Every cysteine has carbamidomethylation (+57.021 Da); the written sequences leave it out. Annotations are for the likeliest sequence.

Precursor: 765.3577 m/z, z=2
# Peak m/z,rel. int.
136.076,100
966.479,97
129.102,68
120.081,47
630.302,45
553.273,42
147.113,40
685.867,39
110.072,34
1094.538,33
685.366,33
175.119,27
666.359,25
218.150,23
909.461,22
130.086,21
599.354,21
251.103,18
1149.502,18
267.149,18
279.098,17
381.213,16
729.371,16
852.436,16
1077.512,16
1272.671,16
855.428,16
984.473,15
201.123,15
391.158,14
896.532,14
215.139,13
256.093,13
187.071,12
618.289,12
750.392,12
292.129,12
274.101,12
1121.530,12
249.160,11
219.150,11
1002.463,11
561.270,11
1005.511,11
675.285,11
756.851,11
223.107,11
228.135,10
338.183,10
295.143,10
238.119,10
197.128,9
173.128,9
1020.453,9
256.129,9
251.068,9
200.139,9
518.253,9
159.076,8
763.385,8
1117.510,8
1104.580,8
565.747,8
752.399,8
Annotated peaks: 147.11 is y1 | 218.15 is y2 | 381.21 is y3 | 855.43 is y7 | 984.47 is y8 | 1121.53 is y9 | 561.27 is y9(2+) | 618.29 is y10(2+) | 295.14 is b2 | 675.29 is b5 | 1020.45 is b8 | 1149.50 is b9 | 129.10 is y1-18 | 130.09 is y1-17 | 200.14 is y2-18 | 201.12 is y2-17 | 267.15 is a2 | 756.85 is parent-17(2+) | 197.13 is int. TL-18 | 215.14 is int. TL | 110.07 is imm(H) | 120.08 is imm(F) | 136.08 is imm(Y)
Peptide: FFNHEMTLEYAK - near certain, 99%
Mods: none
Calculated monoisotopic mass: 1528.7021 Da
Matched intensity: 42%
Backbone bonds with an ion: 8 of 11
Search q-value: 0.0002
Stretches of unproven order: M6-L8
Probably co-isolated: TGPPAVELTTADEVK, 2+, precursor 764.40. Ions: 159.08 is b2 | 256.13 is b3 | 763.39 is y7 | 1005.51 is y9 | 1104.58 is y10 | 1272.67 is y12

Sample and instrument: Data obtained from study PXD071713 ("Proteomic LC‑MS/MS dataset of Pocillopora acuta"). The sample under study is from Pocillopora acuta. Cleaved with trypsin. For these measurements the instrument was Q Exactive HF and fragmentation was done by HCD.